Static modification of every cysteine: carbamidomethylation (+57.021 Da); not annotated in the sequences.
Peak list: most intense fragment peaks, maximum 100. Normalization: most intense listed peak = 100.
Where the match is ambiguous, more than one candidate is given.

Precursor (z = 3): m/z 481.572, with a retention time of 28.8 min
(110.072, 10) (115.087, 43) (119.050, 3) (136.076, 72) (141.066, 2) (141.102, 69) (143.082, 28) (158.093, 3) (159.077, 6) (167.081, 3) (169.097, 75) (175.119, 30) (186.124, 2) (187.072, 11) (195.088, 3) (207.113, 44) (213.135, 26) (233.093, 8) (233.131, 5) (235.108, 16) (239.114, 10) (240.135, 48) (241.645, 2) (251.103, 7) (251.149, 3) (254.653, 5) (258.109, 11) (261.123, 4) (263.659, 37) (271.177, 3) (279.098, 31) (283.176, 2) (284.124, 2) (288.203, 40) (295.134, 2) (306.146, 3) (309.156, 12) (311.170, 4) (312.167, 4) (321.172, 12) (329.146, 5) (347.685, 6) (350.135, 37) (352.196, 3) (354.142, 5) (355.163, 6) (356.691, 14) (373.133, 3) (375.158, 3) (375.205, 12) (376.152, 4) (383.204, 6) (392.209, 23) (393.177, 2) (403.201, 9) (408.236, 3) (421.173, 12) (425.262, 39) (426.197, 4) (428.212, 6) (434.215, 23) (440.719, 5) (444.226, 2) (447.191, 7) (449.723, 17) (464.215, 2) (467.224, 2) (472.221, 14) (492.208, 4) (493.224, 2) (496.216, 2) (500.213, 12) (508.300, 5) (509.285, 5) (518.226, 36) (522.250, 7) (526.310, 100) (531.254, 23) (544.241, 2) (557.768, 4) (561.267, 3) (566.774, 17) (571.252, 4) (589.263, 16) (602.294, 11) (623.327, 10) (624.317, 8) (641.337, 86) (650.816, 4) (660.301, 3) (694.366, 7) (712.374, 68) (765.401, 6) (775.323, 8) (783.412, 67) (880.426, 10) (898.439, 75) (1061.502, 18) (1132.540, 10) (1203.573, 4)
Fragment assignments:
* 110.07 = imm(H)
* 115.09 = a2
* 136.08 = imm(Y)
* 141.10 = int(AP-28)
* 143.08 = b2
* 158.09 = y1-17
* 159.08 = int(DA-28)
* 169.10 = int(AP)
* 175.12 = y1
* 187.07 = int(DA)
* 207.11 = int(AY-28)
* 213.14 = y3^2+
* 235.11 = int(AY)
* 239.11 = int(TH)
* 240.14 = b3
* 251.10 = int(YD-28)
* 251.15 = int(HL)
* 254.65 = y4-18^2+
* 258.11 = int(DAA)
* 263.66 = y4^2+
* 271.18 = y2-17
* 279.10 = int(YD)
* 283.18 = a4
* 288.20 = y2
* 306.15 = int(AAY)
* 311.17 = b4
* 312.17 = y5-18^2+
* 321.17 = y5^2+
* 347.69 = y6-18^2+
* 350.14 = int(AYD)
* 352.20 = int(THL)
* 354.14 = int(DTH)
* 356.69 = y6^2+
* 373.13 = int(DAAD)
* 383.20 = y7-18^2+
* 392.21 = y7^2+
* 403.20 = int(PAAY)
* 408.24 = y3-17
* 421.17 = int(AAYD)
* 425.26 = y3
* 434.22 = y12^3+
* 440.72 = y8-18^2+
* 449.72 = y8^2+
* 467.22 = int(DTHL)
* 508.30 = y4-18
* 509.29 = y4-17
* 518.23 = int(PAAYD)
* 522.25 = y9-18^2+
* 526.31 = y4
* 531.25 = y9^2+
* 557.77 = y10-18^2+
* 566.77 = y10^2+
* 589.26 = int(PAAYDA)
* 602.29 = y11^2+
* 623.33 = y5-18
* 624.32 = y5-17
* 641.34 = y5
* 650.82 = y12^2+
* 660.30 = b7
* 694.37 = y6-18
* 712.37 = y6
* 765.40 = y7-18
* 783.41 = y7
* 880.43 = y8-18
* 898.44 = y8
* 1061.50 = y9
* 1132.54 = y10
* 1203.57 = y11
Proposed sequence: AAPAAYDAADTHLR
Posterior probability: 99%
Modified residues: none
Monoisotopic mass: 1441.6950 Da
Taxon: Homo sapiens

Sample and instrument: Origin (species): Homo sapiens. Note that fragmentation was by HCD.